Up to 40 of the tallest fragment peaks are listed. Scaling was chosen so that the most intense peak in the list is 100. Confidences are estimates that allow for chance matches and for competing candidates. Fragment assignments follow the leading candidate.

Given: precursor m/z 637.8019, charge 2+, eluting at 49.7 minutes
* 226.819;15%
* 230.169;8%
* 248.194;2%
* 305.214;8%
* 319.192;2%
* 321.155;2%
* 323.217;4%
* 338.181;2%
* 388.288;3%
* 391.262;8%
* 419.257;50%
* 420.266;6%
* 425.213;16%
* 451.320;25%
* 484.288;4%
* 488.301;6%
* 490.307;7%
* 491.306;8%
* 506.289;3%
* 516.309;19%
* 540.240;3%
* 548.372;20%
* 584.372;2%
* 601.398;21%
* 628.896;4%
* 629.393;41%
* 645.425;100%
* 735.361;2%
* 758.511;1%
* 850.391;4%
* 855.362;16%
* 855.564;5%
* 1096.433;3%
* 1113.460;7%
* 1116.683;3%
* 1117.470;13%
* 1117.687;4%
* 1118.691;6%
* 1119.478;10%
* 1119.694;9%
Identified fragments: {"305.214": "whole tag", "321.155": "y2-17", "338.181": "y2", "425.213": "y3", "540.240": "y4", "735.361": "b3", "850.391": "b4", "855.362": "y6"}
Top candidate: [TMTpro]-DWEDSYR
Reliability: 90%
PTMs: a TMTpro tag on the N-terminus
Molecular formula: C50[13C]7H80N12[15N]2O19
Theoretical neutral mass: 1273.5900 Da
Mass error: -0.6 ppm
Intensity explained: 11%
Bond coverage: 4 of 6
Measured neutral mass: 1273.589 Da
Order taken from the database: W2-E3, Y6-R7

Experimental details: Protein cleavage by trypsin. The mass spectrometer was Orbitrap Fusion Lumos.